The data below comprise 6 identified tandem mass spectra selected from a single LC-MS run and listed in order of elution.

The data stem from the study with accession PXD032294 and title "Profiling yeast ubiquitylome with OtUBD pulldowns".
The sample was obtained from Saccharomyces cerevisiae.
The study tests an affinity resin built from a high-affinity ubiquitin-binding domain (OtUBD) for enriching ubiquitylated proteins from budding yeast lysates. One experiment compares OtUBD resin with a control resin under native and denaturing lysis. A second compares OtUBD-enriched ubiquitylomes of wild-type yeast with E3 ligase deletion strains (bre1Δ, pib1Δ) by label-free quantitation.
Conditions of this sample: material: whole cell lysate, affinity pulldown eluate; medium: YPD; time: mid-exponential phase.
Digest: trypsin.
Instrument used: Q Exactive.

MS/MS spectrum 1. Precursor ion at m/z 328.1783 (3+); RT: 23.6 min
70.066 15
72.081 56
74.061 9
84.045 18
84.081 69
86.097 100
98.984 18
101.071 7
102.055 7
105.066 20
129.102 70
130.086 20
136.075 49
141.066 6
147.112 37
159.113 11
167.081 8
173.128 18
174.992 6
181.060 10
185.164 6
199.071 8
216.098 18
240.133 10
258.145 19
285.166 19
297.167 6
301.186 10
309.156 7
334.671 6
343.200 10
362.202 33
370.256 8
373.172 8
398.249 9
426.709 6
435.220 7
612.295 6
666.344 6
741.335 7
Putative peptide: LKESYSQK [99%]
Theoretical neutral mass: 981.5131 Da | Source protein: Cell division control protein 53 (CDC53, Q12018) | Precursor neutral mass: 981.513 Da
Fragment annotation:
- 147.112: y1+
- 74.061: y1++
- 362.202: y3+
- 612.295: y5+
- 741.335: y6+
- 435.220: y7++
- 129.102: y1-H2O+
- 130.086: y1-NH3+
- 258.145: y2-NH3+
- 426.709: y7-NH3++
- 84.045: imm E-H2O
- 84.081: imm K-NH3
- 86.097: imm L/I
- 101.071: imm Q
- 102.055: imm E
- 136.075: imm Y

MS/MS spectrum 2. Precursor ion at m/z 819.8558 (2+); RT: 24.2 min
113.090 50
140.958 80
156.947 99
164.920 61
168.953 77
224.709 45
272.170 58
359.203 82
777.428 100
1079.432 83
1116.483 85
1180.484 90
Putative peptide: TTGAQTNM(ox)ESNESPR [90%]
Theoretical neutral mass: 1637.6951 Da | Source protein: Glycerol uptake/efflux facilitator protein (FPS1, P23900) | Precursor neutral mass: 1637.697 Da
Fragment annotation:
- 272.170: y2+
- 359.203: y3+
- 1079.432: y9+
- 1180.484: y10+

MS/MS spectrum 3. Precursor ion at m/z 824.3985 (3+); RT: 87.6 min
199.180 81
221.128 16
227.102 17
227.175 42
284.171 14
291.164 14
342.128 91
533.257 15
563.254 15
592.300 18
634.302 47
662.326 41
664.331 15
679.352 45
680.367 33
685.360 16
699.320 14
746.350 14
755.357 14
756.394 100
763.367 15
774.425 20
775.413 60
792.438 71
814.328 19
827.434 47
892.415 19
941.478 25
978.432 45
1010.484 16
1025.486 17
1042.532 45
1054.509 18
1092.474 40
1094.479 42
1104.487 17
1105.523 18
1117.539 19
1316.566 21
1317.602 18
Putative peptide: LIEM(ox)VYDHSPDITNAASSNLHK [90%]
Theoretical neutral mass: 2470.1798 Da | Source protein: Serine/threonine-protein kinase BUR1 (SGV1, P23293) | Precursor neutral mass: 2470.174 Da
Fragment annotation:
- 284.171: y2+
- 685.360: y6+
- 756.394: y7+
- 827.434: y8+
- 941.478: y9+
- 1042.532: y10+
- 227.175: b2+
- 1104.487: b9+
- 1316.566: b11+
- 1025.486: y10-NH3+
- 199.180: a2+

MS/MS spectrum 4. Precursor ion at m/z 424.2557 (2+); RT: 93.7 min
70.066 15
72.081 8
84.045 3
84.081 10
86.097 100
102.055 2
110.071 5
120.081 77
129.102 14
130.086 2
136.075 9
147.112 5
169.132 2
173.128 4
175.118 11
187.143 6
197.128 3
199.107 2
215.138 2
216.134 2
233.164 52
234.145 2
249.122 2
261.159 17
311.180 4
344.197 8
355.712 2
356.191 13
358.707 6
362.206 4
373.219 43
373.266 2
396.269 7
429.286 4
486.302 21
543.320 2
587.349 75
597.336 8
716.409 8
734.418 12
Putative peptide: LFTLPTR [99%]
Theoretical neutral mass: 846.4963 Da | Source protein: PH domain-containing protein YHR131C (YHR131C, P38835) | Precursor neutral mass: 846.497 Da
Fragment annotation:
- 175.118: y1+
- 373.219: y3+
- 486.302: y4+
- 587.349: y5+
- 734.418: y6+
- 261.159: b2+
- 362.206: b3+
- 356.191: y3-NH3+
- 716.409: y6-H2O+
- 358.707: y6-H2O++
- 344.197: b3-H2O+
- 233.164: a2+
- 187.143: internal TL-CO
- 197.128: internal TL-H2O
- 199.107: internal PT
- 215.138: internal TL
- 249.122: internal FT
- 70.066: imm P
- 86.097: imm L/I
- 120.081: imm F

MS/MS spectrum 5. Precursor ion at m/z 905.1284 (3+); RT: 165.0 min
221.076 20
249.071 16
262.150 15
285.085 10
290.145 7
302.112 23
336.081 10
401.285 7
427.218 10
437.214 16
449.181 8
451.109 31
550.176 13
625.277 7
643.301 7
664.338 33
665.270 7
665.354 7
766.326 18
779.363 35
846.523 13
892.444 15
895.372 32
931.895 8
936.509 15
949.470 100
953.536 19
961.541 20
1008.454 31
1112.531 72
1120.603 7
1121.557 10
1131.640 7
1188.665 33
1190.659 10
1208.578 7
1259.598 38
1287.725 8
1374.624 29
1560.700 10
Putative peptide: ELTALDYVDDQYVGGLDANFLLIR [90%]
Theoretical neutral mass: 2712.3647 Da | Source protein: Histidinol-phosphate aminotransferase (HIS5, P07172) | Precursor neutral mass: 2712.363 Da
Fragment annotation:
- 401.285: y3+
- 846.523: y7+
- 961.541: y8+
- 1131.640: y10+
- 1188.665: y11+
- 1287.725: y12+

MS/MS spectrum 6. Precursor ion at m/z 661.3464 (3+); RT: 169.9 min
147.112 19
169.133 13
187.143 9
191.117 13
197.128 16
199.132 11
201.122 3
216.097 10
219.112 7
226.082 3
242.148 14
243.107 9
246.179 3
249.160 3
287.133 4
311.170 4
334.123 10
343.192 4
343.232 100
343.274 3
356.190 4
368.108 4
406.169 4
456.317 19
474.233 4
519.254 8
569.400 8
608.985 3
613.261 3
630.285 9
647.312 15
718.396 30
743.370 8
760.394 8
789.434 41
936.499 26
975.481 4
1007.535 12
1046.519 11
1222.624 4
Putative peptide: AGLYNQISQAFAC(mmts)LLPVK [99%]
Theoretical neutral mass: 1981.0165 Da | Source protein: GMP synthase [glutamine-hydrolyzing] (GUA1, P38625) | Precursor neutral mass: 1981.017 Da
Fragment annotation:
- 147.112: y1+
- 246.179: y2+
- 343.232: y3+
- 456.317: y4+
- 569.400: y5+
- 718.396: y6+
- 789.434: y7+
- 936.499: y8+
- 1007.535: y9+
- 1222.624: y11+
- 242.148: b3+
- 519.254: b5+
- 647.312: b6+
- 760.394: b7+
- 975.481: b9+
- 1046.519: b10+
- 630.285: b6-NH3+
- 743.370: b7-NH3+
- 169.133: internal PV-CO
- 191.117: internal AF-CO
- 197.128: internal PV
- 201.122: internal IS
- 216.097: internal SQ
- 219.112: internal AF
- 243.107: internal NQ
- 287.133: internal SQA
- 334.123: internal AC(mmts)L
- 356.190: internal NQI
- 368.108: internal FAC(mmts)
- 406.169: internal YNQ